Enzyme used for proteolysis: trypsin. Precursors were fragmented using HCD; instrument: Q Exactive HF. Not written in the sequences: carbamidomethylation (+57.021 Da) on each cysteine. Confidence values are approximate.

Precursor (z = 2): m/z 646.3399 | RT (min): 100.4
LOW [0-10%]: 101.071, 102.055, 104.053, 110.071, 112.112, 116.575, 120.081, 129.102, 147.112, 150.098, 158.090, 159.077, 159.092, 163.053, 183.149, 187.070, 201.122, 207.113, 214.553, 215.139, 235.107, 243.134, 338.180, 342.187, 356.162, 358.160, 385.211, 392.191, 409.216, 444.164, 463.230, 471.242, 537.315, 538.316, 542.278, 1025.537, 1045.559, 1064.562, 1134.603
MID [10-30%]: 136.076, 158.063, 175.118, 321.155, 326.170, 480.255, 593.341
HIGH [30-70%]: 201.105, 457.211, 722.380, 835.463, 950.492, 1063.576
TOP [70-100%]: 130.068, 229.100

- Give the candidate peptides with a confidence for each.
  1. (+26.02)-MALDIEIAAYR | probable

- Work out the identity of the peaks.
  y1 175.118, y2 338.180, y3 409.216, y4 480.255, y5 593.341, y6 722.380, y7 835.463, y8 950.492, y9 1063.576, y10 1134.603, b1 158.063, b2 229.100, b3 342.187, b4 457.211, y1-NH3 158.090, y2-NH3 321.155, y3-NH3 392.191, y4-NH3 463.230, y9-H2O 1045.559, a1 130.068, a2 201.105, int AY-CO 207.113, int IE-CO 215.139, int AY 235.107, int IE 243.134, int DIE 358.160, int LDIE 471.242, E immonium 102.055, M immonium 104.053, Y immonium 136.076